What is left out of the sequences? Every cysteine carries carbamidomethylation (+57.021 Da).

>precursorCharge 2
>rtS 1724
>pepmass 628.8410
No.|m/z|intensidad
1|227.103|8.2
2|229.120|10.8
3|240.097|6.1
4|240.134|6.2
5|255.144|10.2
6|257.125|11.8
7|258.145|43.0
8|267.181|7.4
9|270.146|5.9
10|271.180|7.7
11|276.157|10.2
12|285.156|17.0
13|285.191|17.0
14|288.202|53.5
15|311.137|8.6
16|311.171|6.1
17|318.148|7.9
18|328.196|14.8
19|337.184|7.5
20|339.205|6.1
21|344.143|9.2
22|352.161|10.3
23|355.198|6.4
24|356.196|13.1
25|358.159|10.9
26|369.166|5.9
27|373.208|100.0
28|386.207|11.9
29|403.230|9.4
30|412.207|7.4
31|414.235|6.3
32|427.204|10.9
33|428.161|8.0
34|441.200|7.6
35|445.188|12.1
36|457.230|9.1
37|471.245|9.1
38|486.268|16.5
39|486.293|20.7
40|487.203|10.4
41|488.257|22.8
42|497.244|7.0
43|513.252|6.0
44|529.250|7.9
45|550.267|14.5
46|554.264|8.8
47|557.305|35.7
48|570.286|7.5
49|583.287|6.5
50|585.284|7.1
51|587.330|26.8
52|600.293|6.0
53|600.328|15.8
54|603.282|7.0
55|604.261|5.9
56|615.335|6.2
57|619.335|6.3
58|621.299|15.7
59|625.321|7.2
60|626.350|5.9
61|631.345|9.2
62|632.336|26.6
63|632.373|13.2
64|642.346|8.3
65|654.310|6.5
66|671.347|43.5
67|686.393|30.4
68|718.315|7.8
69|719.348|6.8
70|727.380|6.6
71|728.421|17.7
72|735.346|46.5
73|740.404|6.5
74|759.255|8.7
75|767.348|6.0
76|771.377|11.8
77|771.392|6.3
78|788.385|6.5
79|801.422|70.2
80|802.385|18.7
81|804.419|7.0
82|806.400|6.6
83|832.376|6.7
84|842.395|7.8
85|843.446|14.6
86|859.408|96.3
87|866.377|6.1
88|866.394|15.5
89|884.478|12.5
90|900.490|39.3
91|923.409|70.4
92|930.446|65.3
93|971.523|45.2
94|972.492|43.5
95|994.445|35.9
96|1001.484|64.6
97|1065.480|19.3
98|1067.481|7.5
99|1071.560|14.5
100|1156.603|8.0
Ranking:
1. GKVEDIELPEK: confident, 99%
Error: +1.2 ppm | Intensity explained: 24% | Cleavages seen: 9 of 10 | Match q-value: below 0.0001 | Neutral mass: 1255.667 Da | Residues the ladder does not order: E10-K11
Interpreted peaks:
  373.208 y3
  972.492 y8
  258.145 y2-H2O
  486.293 y4
  728.421 y6
  285.191 b3
  600.328 y10++
  843.446 y7
  1071.560 y9
  356.196 y6-NH3++
  884.478 b8
  358.159 int. EDI
  487.203 int. EDIE
  276.157 y2
  344.143 int. VED
  471.245 int. DIEL
  457.230 int. VEDI
  642.346 b6
  267.181 b3-H2O
  625.321 b6-NH3
  355.198 y3-H2O
  771.392 b7
  414.235 b4
  615.335 y5

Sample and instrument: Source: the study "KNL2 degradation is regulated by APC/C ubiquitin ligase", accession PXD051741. Source species: Arabidopsis thaliana. Experimental condition: extract: IgG bead affinity purification, in-gel tryptic digest. The peptides come from proteins digested with trypsin. The data come from maXis.